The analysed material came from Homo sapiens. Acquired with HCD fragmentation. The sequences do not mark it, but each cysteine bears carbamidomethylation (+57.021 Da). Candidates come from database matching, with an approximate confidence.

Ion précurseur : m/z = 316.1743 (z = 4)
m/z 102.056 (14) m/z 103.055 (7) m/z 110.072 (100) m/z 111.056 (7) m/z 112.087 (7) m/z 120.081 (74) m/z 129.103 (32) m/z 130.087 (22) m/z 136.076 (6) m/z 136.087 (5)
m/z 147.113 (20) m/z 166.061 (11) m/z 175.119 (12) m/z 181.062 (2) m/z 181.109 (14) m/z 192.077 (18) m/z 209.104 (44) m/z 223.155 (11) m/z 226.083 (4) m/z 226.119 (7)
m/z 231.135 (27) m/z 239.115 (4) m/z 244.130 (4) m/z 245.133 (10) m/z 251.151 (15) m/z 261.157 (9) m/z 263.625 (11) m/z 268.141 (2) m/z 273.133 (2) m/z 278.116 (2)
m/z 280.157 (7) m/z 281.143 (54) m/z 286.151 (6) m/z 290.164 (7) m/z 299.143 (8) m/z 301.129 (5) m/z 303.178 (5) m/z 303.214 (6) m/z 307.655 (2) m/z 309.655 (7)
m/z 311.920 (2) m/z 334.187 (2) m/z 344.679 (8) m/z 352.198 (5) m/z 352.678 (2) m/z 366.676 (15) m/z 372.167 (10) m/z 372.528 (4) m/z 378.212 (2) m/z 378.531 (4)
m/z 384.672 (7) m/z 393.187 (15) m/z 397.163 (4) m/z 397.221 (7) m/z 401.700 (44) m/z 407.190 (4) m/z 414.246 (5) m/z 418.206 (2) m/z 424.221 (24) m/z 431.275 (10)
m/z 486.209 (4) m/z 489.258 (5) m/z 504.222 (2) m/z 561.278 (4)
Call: HLTHENVQRK [99%]
Modifications: none; Mass error: -0.5 ppm; Share of listed intensity explained: 37%; Cleavages seen: 8 of 9; Protein: Splicing factor 3A subunit 3 (SF3A3, Q12874); Location: 339-348; Precursor neutral mass: 1260.668 Da; Stretches of unproven order: H1-L2
Identified fragments:
ion	m/z
Imm-H	110.072
y1-H2O+	129.103
y1-NH3+	130.087
y1+	147.113
b6++	366.676
b2+	251.151
Imm-E	102.056
a2+	223.155
b4++	245.133
y3+	431.275
b5++	309.655
Imm-R-NH3	112.087
y2+	303.214
b3+	352.198
y3-NH3+	414.246
b4+	489.258
b9+++	372.528
precursor-NH3++++	311.920
y6-H2O++	378.212
b3-H2O+	334.187